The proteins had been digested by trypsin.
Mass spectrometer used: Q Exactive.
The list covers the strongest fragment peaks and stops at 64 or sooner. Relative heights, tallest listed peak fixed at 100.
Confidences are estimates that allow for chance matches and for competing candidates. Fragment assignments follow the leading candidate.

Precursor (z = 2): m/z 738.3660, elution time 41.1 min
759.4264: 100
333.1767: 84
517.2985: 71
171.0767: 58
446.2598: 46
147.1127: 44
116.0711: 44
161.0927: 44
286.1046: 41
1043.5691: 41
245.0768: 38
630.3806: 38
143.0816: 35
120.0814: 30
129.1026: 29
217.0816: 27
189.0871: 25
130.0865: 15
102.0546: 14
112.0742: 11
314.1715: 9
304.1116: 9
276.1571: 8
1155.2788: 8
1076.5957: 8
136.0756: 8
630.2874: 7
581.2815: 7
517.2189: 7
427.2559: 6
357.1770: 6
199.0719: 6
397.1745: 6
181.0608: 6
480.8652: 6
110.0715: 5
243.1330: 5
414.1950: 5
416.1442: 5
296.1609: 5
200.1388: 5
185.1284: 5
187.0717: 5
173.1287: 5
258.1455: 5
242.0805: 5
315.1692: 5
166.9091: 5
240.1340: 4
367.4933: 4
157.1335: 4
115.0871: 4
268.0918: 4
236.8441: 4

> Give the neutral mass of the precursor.
Result 1474.717 Da; calc: (m/z − 1.00728) × 2.

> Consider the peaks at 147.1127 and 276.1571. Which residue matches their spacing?
The two peaks differ by 129.0444; this matches glutamate (E), residue mass 129.0426.

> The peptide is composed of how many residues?
Peptide length = 14 residues.

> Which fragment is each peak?
102.0546 (Imm-E); 129.1026 (y1-H2O); 130.0865 (y1-NH3); 147.1127 (y1); 157.1335 (int IA-CO); 161.0927 (a2); 171.0767 (b2-H2O); 185.1284 (int IA); 187.0717 (int EG); 189.0871 (b2); 199.0719 (int TD-H2O); 217.0816 (int TD); 243.1330 (int IE); 245.0768 (int DE); 258.1455 (y2-H2O); 276.1571 (y2); 286.1046 (b3-H2O); 296.1609 (int EIA-H2O); 304.1116 (b3); 314.1715 (int EIA); 315.1692 (y3-H2O); 333.1767 (y3); 357.1770 (int NIE); 414.1950 (int EGNI); 416.1442 (int DEGN); 427.2559 (int IEIA); 446.2598 (y4); 517.2985 (y5); 630.3806 (y6); 759.4264 (y7); 1043.5691 (y10)

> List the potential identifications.
STDEGNIEIAIGEK
Match confidence: confident, 99%
Other candidates: nothing close

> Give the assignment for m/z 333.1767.
The peak at m/z 333.1767 comes from y3, that is, the last 3 residues (GEK), charge 1+.

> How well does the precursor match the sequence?
Calculated m/z: 738.3648; error: +1.6 ppm.